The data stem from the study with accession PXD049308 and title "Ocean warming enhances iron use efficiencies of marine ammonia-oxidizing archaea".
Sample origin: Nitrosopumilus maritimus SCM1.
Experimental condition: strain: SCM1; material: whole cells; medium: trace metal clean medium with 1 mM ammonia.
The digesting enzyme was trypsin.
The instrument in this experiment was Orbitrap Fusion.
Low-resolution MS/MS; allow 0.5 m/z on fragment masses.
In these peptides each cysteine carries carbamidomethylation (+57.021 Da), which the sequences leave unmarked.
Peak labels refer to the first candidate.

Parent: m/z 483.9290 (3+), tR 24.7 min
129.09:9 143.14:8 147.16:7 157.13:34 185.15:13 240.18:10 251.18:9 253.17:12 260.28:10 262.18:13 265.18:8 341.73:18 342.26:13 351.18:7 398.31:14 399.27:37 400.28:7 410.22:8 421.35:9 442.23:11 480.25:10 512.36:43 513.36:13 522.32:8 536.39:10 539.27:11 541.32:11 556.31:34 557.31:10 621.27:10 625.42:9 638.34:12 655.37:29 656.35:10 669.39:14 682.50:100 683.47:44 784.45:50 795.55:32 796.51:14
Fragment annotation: 147.16 y1, 262.18 y2, 341.73 y6 2+, 398.31 y7 2+, 399.27 y3, 400.28 y3 isotope, 410.22 b4-NH3, 512.36 y4, 513.36 y4 isotope, 539.27 b5-NH3, 556.31 b5, 557.31 b5 isotope, 625.42 y5, 638.34 b6-NH3, 655.37 b6, 656.35 b6 isotope, 682.50 y6, 683.47 y6 isotope, 795.55 y7, 796.51 y7 isotope
ID: NPSQEVIGIIHDK, probability 99%
Modified residues: none
Elemental formula: C63H104N18O21
Calculated monoisotopic mass: 1448.7623 Da
Mass error: +1.9 ppm
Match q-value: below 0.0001
Protein match: Myo-inositol-1-phosphate synthase (Nmar_0649, A9A3B6)
Residues: 29-41
Protein's organism: Nitrosopumilus maritimus
Residues whose order the peaks leave open: N1-E5